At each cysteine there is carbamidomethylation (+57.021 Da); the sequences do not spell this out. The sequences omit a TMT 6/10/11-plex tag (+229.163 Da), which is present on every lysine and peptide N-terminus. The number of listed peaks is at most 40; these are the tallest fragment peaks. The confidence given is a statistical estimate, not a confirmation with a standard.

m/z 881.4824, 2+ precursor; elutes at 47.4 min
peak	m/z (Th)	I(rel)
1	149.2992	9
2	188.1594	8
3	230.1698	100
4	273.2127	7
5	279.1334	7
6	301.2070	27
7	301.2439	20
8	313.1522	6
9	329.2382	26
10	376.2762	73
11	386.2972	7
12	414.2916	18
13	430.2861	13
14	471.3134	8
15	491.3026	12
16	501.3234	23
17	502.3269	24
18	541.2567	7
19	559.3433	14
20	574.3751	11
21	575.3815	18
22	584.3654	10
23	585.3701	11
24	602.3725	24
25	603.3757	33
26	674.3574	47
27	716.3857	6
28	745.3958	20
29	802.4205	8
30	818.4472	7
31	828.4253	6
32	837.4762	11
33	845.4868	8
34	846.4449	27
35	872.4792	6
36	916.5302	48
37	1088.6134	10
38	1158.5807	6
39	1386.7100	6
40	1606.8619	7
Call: VTQ[+0.9840]DATPGSALDK
Conf.: good, 95%
Formula: C70[13C]8H130N16[15N]2O27 | Monoisotopic mass: 1760.9562 Da | Error: -3.4 ppm | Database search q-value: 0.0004 | Observed mass: 1760.950 Da
Annotation: tag ion = 230.1698, a1 = 301.2439, internal PGSA = 313.1522, b1 = 329.2382, y1 = 376.2762, b2 = 430.2861, y2 = 491.3026, b4 = 674.3574, b5 = 745.3958, a6 = 818.4472, b6-18 = 828.4253, b6 = 846.4449, parent-18^2 = 872.4792, y7 = 916.5302, y9 = 1088.6134, b10 = 1158.5807

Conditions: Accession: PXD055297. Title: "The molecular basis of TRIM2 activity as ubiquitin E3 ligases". The study covers Homo sapiens and Mus musculus. Experimental condition: method: TMT isobaric labelling, high pH reversed-phase fractionation, nanoLC-MS/MS DDA; fraction: fraction 10. For digestion, trypsin was used. Tandem mass spectra were obtained by HCD.